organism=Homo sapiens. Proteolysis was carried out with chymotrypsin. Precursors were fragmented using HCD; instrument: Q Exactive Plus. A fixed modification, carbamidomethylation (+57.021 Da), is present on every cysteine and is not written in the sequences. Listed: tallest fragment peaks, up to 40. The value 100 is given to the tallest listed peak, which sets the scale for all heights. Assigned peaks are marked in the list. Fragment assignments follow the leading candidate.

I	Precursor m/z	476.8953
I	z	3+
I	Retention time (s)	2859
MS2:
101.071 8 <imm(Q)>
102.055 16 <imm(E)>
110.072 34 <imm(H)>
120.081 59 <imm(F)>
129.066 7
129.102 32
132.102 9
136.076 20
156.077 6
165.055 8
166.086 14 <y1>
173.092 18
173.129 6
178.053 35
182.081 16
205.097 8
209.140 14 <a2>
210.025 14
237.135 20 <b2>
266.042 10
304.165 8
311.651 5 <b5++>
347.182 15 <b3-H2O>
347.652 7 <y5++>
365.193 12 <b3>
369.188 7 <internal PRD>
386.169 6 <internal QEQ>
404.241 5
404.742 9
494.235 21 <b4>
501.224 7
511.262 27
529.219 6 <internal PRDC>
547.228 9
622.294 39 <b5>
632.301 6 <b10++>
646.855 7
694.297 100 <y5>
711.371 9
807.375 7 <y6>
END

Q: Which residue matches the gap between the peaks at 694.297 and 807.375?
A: A residue mass of 113.084, that of leucine or isoleucine (L/I), matches the observed gap of 113.078.

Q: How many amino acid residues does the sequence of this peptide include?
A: It has 11 residues.

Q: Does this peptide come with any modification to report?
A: Nope.

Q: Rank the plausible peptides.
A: HVQEQLPRDCF, confident

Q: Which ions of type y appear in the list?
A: y1, y5 and y6.